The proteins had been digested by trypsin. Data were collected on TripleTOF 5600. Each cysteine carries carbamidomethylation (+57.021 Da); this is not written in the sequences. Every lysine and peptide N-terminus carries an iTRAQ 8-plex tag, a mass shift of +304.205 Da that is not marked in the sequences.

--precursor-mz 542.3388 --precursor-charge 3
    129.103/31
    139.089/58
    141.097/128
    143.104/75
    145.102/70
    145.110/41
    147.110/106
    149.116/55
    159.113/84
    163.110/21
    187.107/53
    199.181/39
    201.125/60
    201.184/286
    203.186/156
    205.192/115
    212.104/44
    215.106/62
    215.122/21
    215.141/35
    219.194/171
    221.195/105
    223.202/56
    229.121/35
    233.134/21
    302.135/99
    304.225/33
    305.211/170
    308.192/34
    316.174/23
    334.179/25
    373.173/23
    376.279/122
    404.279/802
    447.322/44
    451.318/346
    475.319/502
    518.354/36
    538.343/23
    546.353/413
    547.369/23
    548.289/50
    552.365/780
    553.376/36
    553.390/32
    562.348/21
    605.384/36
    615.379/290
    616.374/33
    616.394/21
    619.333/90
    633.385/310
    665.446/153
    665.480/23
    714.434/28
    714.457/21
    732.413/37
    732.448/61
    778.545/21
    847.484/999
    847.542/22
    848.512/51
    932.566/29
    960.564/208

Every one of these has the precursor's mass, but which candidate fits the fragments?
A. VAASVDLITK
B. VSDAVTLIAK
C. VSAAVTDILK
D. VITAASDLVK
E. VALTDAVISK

Chosen: A (VAASVDLITK). b and y ions that find a matching peak: 10 for A, 2 for B, 5 for C, 2 for D and 4 for E.

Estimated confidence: 99%
Peaks accounted for: 847.484 = b6; 404.279 = b1; 552.365 = y2; 475.319 = b2; 546.353 = b3; 451.318 = y1; 633.385 = b4; 615.379 = b4-H2O; 960.564 = b7; 305.211 = whole tag; 665.446 = y3; 376.279 = a1; 302.135 = int SVD; 159.113 = int SV-CO; 732.448 = b5; 187.107 = int SV; 447.322 = a2; 518.354 = a3; 932.566 = a7; 714.434 = b5-H2O; 373.173 = int ASVD